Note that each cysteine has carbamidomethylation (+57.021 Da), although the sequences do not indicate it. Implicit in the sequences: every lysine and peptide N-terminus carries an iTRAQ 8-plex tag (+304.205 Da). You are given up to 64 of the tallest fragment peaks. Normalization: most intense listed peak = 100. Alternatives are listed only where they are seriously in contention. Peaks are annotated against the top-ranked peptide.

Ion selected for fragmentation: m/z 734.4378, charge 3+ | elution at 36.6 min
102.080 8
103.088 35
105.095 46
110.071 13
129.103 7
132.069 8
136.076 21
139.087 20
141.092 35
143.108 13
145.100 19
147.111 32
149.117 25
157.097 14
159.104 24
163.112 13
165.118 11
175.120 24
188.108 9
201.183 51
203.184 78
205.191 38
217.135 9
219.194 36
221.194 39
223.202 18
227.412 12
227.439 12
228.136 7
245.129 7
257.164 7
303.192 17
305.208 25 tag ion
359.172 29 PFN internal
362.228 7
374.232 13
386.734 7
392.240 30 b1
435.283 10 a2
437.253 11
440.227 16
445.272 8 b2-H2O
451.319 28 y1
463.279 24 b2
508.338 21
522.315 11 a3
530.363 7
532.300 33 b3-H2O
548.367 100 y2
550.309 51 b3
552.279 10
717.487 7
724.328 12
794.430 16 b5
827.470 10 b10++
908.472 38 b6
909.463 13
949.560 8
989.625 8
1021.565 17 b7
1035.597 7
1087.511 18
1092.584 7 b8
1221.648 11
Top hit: SASPFNLAEKPK (99%)
Modified residues: only the fixed ones
Molecular formula: C79[13C]21H165N24[15N]3O27
Matched intensity: 33%
Backbone bonds with an ion: 9 of 11
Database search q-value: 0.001

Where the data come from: The analysed material came from Capra hircus. The sample: strain: Anhui white goat; material: ovary; itraq mix: prepubertal and pubertal ovaries. The digesting enzyme was trypsin. Instrument | Q Exactive HF.